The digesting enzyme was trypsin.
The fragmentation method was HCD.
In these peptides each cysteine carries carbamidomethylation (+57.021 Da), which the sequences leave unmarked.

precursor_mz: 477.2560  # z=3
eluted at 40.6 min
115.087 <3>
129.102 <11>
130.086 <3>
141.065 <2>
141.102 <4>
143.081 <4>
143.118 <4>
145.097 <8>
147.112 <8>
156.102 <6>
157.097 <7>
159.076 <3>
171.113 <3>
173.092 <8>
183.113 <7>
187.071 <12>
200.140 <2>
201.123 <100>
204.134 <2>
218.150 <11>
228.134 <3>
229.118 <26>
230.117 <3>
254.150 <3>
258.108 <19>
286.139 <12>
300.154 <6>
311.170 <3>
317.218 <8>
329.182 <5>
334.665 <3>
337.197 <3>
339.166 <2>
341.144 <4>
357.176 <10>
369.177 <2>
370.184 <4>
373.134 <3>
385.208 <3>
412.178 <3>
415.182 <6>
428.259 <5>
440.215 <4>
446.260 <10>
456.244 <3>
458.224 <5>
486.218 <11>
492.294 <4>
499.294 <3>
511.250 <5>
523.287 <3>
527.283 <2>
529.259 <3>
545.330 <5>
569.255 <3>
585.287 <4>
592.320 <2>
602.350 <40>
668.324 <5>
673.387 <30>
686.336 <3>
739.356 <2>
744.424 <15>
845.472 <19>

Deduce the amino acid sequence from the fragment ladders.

The neutral mass is 1428.746 Da for the 3+ precursor at m/z 477.2560.

Here is the y series, read from the C-terminus and starting from water plus a proton (19.018):
y1 147.112: +128.094 = K
y2 218.150: +71.038 = A
y3 317.218: +99.068 = V
y4 446.260: +129.042 = E
y5 545.330: +99.070 = V
y6 602.350: +57.020 = G
y7 673.387: +71.037 = A
y8 744.424: +71.037 = A
y9 845.472: +101.048 = T
How far from the last y ion to MH+? 584.28 = an unresolved gap

b series, read from the N-terminus, beginning at a proton (1.007):
b2 229.118: +228.111 = a gap consistent with D + L/I, or E + V, or M + P
b3 300.154: +71.036 = A
b4 415.182: +115.028 = D
b5 486.218: +71.036 = A
b6 585.287: +99.069 = V
b7 686.336: +101.049 = T

These steps get as far as <gap 228.111>ADAVTAAGVEVAK, leaving the gaps open.

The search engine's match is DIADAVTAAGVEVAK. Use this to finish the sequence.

The gap of 228.111 is DI, calculated 228.111.
The whole peptide comes to 1428.746 Da, against 1428.746 measured.

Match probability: 99%
Ion assignments: 115.087 = internal AA-CO, 129.102 = y1-H2O, 130.086 = y1-NH3, 143.081 = internal AA, 143.118 = internal AV-CO, 145.097 = internal TA-CO, 147.112 = y1, 157.097 = internal GV, 159.076 = internal AD-CO, 171.113 = internal AV, 173.092 = internal TA, 187.071 = internal AD, 200.140 = y2-H2O, 201.123 = a2, 218.150 = y2, 228.134 = internal AGV, 229.118 = b2, 258.108 = internal ADA, 286.139 = internal DAV, 300.154 = b3, 317.218 = y3, 337.197 = y7 2+, 357.176 = internal ADAV, 385.208 = internal GVEV, 415.182 = b4, 446.260 = y4, 458.224 = a5, 486.218 = b5, 545.330 = y5, 585.287 = b6, 592.320 = y13-H2O 2+, 602.350 = y6, 668.324 = b7-H2O, 673.387 = y7, 686.336 = b7, 739.356 = b8-H2O, 744.424 = y8, 845.472 = y9